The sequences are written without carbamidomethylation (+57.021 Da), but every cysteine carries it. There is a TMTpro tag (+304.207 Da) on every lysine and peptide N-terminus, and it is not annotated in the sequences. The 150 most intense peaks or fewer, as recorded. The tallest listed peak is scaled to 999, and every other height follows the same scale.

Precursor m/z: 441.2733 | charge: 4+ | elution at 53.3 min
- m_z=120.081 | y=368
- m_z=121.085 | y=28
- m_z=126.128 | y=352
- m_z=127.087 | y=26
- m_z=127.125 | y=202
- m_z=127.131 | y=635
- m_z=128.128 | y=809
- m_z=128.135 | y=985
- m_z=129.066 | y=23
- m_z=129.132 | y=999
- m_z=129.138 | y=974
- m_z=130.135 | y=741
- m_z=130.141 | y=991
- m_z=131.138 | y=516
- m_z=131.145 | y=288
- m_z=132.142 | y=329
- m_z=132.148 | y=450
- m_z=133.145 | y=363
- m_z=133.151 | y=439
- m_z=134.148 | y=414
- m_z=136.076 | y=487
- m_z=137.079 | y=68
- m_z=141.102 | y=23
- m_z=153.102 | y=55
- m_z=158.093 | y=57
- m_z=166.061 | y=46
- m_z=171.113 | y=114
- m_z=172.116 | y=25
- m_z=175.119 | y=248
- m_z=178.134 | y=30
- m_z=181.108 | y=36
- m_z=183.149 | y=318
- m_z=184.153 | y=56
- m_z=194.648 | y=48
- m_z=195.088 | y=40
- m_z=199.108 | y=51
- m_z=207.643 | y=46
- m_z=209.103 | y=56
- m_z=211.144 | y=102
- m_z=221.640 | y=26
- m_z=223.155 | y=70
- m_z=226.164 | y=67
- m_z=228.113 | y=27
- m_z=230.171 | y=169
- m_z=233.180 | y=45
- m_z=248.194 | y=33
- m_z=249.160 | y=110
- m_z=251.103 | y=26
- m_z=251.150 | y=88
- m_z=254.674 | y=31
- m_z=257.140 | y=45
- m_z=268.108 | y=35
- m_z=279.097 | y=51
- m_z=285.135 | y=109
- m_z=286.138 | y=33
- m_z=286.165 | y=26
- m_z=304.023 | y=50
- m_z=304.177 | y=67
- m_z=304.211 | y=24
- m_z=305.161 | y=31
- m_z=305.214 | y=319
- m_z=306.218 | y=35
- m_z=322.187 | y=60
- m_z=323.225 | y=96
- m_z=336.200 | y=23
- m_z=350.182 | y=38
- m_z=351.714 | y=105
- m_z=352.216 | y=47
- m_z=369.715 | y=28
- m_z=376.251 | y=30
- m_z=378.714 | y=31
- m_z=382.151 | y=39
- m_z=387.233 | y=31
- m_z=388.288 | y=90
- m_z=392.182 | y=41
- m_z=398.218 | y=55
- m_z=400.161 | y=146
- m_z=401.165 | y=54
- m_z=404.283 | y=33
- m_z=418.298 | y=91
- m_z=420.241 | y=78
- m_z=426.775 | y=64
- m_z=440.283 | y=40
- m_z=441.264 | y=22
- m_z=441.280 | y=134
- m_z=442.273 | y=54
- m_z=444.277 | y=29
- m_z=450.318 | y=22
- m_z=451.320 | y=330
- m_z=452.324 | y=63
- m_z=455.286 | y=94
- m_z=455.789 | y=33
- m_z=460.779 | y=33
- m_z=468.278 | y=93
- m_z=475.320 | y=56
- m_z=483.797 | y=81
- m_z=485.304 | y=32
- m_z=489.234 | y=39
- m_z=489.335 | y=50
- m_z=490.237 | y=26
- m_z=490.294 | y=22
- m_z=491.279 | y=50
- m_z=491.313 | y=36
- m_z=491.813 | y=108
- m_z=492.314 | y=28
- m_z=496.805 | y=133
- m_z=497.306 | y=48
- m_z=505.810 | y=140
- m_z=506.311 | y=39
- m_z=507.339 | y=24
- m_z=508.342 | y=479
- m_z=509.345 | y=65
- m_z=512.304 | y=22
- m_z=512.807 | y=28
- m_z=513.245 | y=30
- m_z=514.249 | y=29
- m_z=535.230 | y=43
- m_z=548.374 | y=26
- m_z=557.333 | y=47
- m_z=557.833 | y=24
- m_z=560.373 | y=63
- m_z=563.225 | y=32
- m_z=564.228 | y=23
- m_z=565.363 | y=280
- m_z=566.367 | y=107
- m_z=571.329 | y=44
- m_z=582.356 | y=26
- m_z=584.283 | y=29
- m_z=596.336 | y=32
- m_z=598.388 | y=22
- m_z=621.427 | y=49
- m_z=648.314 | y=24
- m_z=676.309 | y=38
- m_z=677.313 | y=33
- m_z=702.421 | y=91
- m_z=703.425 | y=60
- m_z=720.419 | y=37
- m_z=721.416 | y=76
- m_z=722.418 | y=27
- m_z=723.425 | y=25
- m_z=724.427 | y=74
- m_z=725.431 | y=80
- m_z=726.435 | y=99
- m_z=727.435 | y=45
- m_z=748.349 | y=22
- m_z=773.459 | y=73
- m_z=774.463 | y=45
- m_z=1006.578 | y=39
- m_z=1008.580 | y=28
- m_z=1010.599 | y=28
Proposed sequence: DKGTMLGK (confidence 0.99)
Modifications: only the fixed ones
Elemental formula: C59[13C]21H139N13[15N]6O21S
Error: +0.0 ppm
Share of listed intensity explained: 62%
Backbone bonds with an ion: 7 of 7
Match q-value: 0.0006
Protein match: Carbamoyl-phosphate synthase [ammonia], mitochondrial (Cps1, P07756)
Protein's organism: Rattus norvegicus
Explained peaks: 451.320: y1+; 226.164: y1++; 508.342: y2+; 254.674: y2++; 621.427: y3+; 420.241: b1+; 426.775: b2++; 455.286: b3++; 505.810: b4++; 571.329: b5++; 491.313: y2-NH3+; 496.805: b4-H2O++; 305.214: whole tag; 126.128: reporter ion; 127.125: reporter ion; 127.131: reporter ion; 128.128: reporter ion; 128.135: reporter ion; 129.132: reporter ion; 129.138: reporter ion; 130.135: reporter ion; 130.141: reporter ion; 131.138: reporter ion; 131.145: reporter ion; 132.142: reporter ion; 132.148: reporter ion; 133.145: reporter ion; 133.151: reporter ion; 134.148: reporter ion; 306.218: whole tag isotope; 452.324: y1+ isotope; 455.789: b3++ isotope; 497.306: b4-H2O++ isotope; 506.311: b4++ isotope; 509.345: y2+ isotope

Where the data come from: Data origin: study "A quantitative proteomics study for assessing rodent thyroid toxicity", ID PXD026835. Sample species: Rattus norvegicus. Recorded for this sample: strain: Wistar (RjHan:WI), male; material: liver; fraction: 1. The digestion used trypsin. Instrument used: Q Exactive HF. Fragmentation used: HCD.